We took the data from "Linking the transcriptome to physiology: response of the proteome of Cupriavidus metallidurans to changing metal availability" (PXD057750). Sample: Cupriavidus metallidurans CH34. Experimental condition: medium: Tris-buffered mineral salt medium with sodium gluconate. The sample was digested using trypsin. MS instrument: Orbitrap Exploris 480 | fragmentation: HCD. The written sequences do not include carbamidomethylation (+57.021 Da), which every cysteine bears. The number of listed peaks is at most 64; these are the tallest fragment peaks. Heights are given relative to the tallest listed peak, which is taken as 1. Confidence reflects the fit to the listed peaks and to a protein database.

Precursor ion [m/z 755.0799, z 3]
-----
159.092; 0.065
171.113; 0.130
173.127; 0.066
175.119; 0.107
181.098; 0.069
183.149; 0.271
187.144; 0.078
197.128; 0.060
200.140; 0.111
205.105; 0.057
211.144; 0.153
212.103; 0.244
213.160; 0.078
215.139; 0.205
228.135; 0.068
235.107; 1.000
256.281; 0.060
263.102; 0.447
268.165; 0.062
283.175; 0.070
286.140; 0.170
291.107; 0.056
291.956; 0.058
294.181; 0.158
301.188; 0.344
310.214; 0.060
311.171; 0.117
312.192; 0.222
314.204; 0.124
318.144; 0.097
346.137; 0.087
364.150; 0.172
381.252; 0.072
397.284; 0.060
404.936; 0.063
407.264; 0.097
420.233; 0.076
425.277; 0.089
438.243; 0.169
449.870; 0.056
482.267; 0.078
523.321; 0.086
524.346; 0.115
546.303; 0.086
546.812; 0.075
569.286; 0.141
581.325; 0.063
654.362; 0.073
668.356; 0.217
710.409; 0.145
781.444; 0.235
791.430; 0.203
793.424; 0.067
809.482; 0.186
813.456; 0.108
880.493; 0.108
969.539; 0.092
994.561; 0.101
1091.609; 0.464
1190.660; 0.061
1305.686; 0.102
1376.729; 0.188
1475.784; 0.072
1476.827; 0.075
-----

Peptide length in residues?
A total of 21 residues.

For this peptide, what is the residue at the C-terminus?
Lysine, K.

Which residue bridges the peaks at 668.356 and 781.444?
For a gap of 113.088, the match is leucine or isoleucine (L/I), with residue mass 113.084.

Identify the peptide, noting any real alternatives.
DFTPITLVADVPNVLVMHPGK, 0.99

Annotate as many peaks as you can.
301.188 y3, 438.243 y4, 569.286 y5, 668.356 y6, 781.444 y7, 880.493 y8, 994.561 y9, 1091.609 y10, 546.303 y10^2, 1190.660 y11, 1305.686 y12, 1376.729 y13, 1475.784 y14, 263.102 b2, 364.150 b3, 283.175 y3-H2O, 420.233 y4-H2O, 346.137 b3-H2O, 235.107 a2, 171.113 int(VA), 183.149 int(PI-CO), 187.144 int(IT-CO), 197.128 int(VP), 211.144 int(PI), 212.103 int(PN), 213.160 int(LV), 215.139 int(IT), 286.140 int(VAD), 294.181 int(TPI-H2O), 311.171 int(VPN), 312.192 int(TPI), 425.277 int(PITL), 523.321 int(PNVLV), 524.346 int(PITLV), 654.362 int(PNVLVM)

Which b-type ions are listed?
b2 and b3.

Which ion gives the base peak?
m/z 235.107, ion a2, the first 2 residues (DF), charge 1+, minus CO.